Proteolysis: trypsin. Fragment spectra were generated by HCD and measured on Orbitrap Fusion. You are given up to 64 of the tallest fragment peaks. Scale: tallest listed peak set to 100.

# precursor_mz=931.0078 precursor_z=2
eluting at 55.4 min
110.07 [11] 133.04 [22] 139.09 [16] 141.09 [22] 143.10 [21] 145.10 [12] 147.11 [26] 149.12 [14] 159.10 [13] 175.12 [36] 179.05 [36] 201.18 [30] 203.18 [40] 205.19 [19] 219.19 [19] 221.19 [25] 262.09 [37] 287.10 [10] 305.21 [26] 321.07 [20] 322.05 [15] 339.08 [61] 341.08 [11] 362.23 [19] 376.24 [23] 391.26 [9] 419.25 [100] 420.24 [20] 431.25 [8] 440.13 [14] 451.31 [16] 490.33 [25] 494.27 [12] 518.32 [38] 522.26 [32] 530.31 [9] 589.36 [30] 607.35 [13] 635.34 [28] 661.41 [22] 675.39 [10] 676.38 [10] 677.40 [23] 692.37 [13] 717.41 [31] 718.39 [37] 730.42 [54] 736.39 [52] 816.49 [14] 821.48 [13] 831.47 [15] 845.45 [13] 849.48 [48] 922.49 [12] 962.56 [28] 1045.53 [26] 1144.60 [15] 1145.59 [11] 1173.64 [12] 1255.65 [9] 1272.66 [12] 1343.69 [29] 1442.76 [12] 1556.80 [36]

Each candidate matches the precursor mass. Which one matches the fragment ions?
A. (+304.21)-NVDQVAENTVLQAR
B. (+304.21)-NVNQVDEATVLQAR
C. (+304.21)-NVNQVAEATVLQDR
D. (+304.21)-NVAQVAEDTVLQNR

Best fit: D
How many b and y ions does each candidate match? 5 for A, 5 for B, 5 for C and 14 for D.

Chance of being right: 0.99
Interpreted peaks:
y(1)	175.12
y(4)	530.31
y(6)	730.42
y(7)	845.45
y(9)	1045.53
y(10)	1144.60
y(11)	1272.66
y(12)	1343.69
y(13)	1442.76
b(1)	419.25
b(2)	518.32
b(3)	589.36
b(4)	717.41
b(5)	816.49
a(1)	391.26
a(2)	490.33
prec-NH3^2+	922.49